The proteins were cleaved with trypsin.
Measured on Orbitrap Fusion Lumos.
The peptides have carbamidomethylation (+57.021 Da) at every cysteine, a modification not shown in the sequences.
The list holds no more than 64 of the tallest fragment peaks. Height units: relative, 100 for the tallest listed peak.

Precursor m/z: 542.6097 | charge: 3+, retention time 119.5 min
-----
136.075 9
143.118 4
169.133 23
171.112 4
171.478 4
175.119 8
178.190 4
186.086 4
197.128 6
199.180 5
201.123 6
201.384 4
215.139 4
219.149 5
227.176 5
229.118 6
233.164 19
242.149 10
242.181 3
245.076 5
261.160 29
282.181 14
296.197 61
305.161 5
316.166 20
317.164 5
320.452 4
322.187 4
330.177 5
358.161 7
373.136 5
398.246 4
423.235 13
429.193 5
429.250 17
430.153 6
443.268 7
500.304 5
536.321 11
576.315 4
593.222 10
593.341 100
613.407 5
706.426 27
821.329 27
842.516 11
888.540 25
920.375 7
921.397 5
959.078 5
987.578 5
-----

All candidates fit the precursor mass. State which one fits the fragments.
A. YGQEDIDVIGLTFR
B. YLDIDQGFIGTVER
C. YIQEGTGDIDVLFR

Chosen: A (YGQEDIDVIGLTFR). Per candidate, the matched b and y ions number 8 for A, 1 for B and 2 for C.

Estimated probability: 0.99
Marked peaks:
| m/z | ion |
|---|---|
| 136.08 | immonium Y |
| 175.12 | y1 |
| 305.16 | y2-17 |
| 322.19 | y2 |
| 358.16 | int(EDI) |
| 373.14 | int(QED) |
| 423.24 | y3 |
| 536.32 | y4 |
| 576.32 | y5-17 |
| 593.22 | b5 |
| 593.34 | y5 |
| 706.43 | y6 |
| 821.33 | b7 |